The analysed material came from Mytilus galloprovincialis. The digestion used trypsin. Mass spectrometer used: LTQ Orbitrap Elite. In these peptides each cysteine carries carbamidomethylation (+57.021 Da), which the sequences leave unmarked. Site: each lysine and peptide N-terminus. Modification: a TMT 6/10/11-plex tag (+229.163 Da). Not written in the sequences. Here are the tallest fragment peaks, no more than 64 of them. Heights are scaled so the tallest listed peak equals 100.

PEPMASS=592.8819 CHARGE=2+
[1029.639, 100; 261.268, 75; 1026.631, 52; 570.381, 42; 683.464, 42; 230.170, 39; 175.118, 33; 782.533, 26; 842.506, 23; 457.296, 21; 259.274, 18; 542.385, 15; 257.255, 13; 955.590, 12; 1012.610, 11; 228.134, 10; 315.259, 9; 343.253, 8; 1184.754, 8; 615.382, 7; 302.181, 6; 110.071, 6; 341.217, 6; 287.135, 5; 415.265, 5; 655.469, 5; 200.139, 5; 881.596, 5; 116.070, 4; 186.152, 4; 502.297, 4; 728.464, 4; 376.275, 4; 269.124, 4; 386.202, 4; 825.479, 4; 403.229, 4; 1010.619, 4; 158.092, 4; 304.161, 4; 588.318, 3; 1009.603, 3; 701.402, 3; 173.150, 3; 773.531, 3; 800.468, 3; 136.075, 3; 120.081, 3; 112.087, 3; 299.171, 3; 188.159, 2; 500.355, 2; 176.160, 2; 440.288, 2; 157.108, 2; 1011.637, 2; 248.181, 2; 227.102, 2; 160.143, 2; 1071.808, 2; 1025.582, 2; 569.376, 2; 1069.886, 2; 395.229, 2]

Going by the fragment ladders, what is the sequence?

The 2+ precursor at m/z 592.8819 corresponds to a neutral mass of 1183.749 Da.

The y series is read from the C-terminus and starts from water plus a proton (19.018):
y1 175.118: +156.100 = R
y2 304.161: +129.043 = E
y3 403.229: +99.068 = V
y4 502.297: +99.068 = V
y5 615.382: +113.085 = L/I
y6 728.464: +113.082 = L/I
y7 842.506: +114.042 = N
Delta (MH+ - last y): 342.25 = L/I with the terminal +229.16

Start at 1.007 (a proton) and follow the b series from the N-terminus:
b1 343.253: +342.246 = L/I with the terminal +229.16
b2 457.296: +114.043 = N
b3 570.381: +113.085 = L/I
b4 683.464: +113.083 = L/I
b5 782.533: +99.069 = V
b6 881.596: +99.063 = V
(MH+ - H2O) less the final b ion: 285.15 = possibly E + R, or V + W (order not shown)

Peptide: LNIIVVER | calculated mass: 1183.749 Da. Note that the steps do not separate L from I.

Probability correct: 0.99
Peak identities: 112.09 -> immonium R-NH3, 157.11 -> y1-H2O, 158.09 -> y1-NH3, 175.12 -> y1, 230.17 -> whole tag, 287.14 -> y2-NH3, 304.16 -> y2, 315.26 -> a1, 341.22 -> int NII, 343.25 -> b1, 386.20 -> y3-NH3, 403.23 -> y3, 440.29 -> int NIIV, 457.30 -> b2, 502.30 -> y4, 542.39 -> a3, 570.38 -> b3, 615.38 -> y5, 655.47 -> a4, 683.46 -> b4, 728.46 -> y6, 782.53 -> b5, 825.48 -> y7-NH3, 842.51 -> y7, 881.60 -> b6, 1184.75 -> precursor